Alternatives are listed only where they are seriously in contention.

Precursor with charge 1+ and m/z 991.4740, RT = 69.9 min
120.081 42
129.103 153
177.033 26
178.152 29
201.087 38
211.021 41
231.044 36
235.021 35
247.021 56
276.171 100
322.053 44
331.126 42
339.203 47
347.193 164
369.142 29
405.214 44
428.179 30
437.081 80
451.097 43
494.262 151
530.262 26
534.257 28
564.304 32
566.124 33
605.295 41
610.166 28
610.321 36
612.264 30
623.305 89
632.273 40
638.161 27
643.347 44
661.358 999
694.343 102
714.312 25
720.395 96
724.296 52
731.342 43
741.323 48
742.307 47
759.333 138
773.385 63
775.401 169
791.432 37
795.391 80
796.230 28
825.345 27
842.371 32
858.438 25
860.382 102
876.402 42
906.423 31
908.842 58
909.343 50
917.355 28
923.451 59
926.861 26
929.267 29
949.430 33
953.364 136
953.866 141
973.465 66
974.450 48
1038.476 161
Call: SENPPSFTI, almost certain
PTMs: none
Molecular formula: C44H66N10O16
Monoisotopic mass: 990.4658 Da
Matched intensity: 41%
Backbone bonds with an ion: 6 of 8
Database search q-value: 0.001
Protein: RWD domain-containing protein 1 (RWDD1, Q9H446)
Organism: Homo sapiens
Precursor neutral mass: 990.467 Da
Residues whose order the peaks leave open: S1-E2, P5-S6
Marked peaks:
y6: 661.36
y7: 775.40
b7: 759.33
b8: 860.38
precursor-18: 973.47
precursor-17: 974.45
b7-18: 741.32
b7-17: 742.31
y6-18: 643.35
a7: 731.34
imm(F): 120.08
b3: 331.13
y5: 564.30
b8-18: 842.37
b4: 428.18
b6: 612.26
int(PPSFT): 530.26

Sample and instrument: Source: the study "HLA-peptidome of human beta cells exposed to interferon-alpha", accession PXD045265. Source organism: Homo sapiens. Conditions of this sample: strain: ECN90 beta-cell line; material: pancreatic beta cells; treatment: interferon-alpha; fraction: even HPLC fractions pool. Protease: none. The instrument used was Q Exactive HF.